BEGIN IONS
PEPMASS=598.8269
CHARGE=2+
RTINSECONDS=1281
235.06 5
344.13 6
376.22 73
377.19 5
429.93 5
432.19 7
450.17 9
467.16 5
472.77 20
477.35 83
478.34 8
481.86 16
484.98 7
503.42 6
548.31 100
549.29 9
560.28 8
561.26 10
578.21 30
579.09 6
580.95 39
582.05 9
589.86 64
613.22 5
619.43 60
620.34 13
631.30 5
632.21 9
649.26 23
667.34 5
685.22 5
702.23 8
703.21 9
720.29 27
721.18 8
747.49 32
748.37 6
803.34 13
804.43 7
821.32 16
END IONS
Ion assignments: y1 +K(+229.16) 376.22, y2 +T 477.35, y3 +A 548.31, y4 +A 619.43, y5 +Q 747.49, y7²⁺ +SQ 481.86, b2 +FS 235.06, b4 +SQ 450.17, b5 +Q 578.21, b6 +A 649.26, b7 +A 720.29, b8 +T 821.32, y7-H2O²⁺ 472.77, b4-H2O 432.19, b5-H2O 560.28, b5-NH3 561.26, b6-H2O 631.30, b6-NH3 632.21, b7-H2O 702.23, b7-NH3 703.21, b8-H2O 803.34, precursor-H2O²⁺ 589.86, y1+i 377.19, y2+i 478.34, y3+i 549.29, b5+i 579.09, y4+i 620.34, b7+i 721.18, y5+i 748.37
Leading candidate: FSSQQAATK(+229.16)
Confidence: 0.99
Mods: a TMT 6/10/11-plex tag on K9; Calculated mass: 1195.6400 Da; Mass error: -0.6 ppm; Intensity explained: 87%; Source protein: PC4 and SFRS1-interacting protein (PSIP1, O75475); Organism: Homo sapiens; Order not fixed by the main ion series: F1-S2, S3-Q4

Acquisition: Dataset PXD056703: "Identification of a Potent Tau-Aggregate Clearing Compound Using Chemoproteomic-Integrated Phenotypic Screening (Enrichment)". The biological material was derived from Homo sapiens. Recorded for this sample: strain: SH-SY5Y; material: cell lysate; extract: streptavidin enrichment of probe-labelled proteins. Proteolysis was carried out with trypsin. Recorded with CID fragmentation (instrument: Orbitrap Fusion Lumos). Fragment m/z values are accurate only to about 0.5.